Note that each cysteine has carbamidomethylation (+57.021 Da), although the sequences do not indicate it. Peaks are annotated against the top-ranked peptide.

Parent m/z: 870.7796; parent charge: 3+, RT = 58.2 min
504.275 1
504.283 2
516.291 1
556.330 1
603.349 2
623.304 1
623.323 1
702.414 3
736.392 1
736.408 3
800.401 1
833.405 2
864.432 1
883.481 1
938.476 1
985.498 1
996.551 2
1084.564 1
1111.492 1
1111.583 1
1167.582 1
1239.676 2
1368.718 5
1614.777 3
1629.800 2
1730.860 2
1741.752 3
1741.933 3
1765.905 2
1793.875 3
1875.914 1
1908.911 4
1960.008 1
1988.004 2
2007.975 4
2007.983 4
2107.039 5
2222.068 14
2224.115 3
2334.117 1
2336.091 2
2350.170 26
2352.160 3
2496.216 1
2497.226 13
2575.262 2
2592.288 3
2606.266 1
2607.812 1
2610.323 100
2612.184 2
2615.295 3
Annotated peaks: 623.323: y5, 736.392: y6, 883.481: y7, 996.551: y8, 1111.583: y9, 1239.676: y10, 1368.718: y11, 1793.875: y14, 1908.911: y15, 2007.975: y16, 2107.039: y17, 2222.068: y18, 2350.170: y19, 2497.226: y20, 504.283: b4, 603.349: b5, 702.414: b6, 1614.777: b13, 864.432: b14^2+, 1988.004: b16, 985.498: b16-18^2+, 1960.008: a16, 2610.323: p
Proposed peptides:
1) LFKDVVDYFDEKDLFIFNNTK (99%)
Modified residues: none
Formula: C124H180N26O36
Monoisotopic mass: 2609.3054 Da
Error: +4.4 ppm
Matched intensity: 78%
Backbone bonds with an ion: 14 of 20
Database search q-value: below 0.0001
Protein match: S-adenosylmethionine:tRNA ribosyltransferase-isomerase (queA, A0A3M7LDS9)
Protein's organism: Chryseobacterium nematophagum
Neutral mass: 2609.317 Da

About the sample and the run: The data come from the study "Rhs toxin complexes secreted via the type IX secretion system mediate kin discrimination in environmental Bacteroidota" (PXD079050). Sample species: Chryseobacterium nematophagum. Digestion enzyme: trypsin. The measurements were made on timsTOF HT.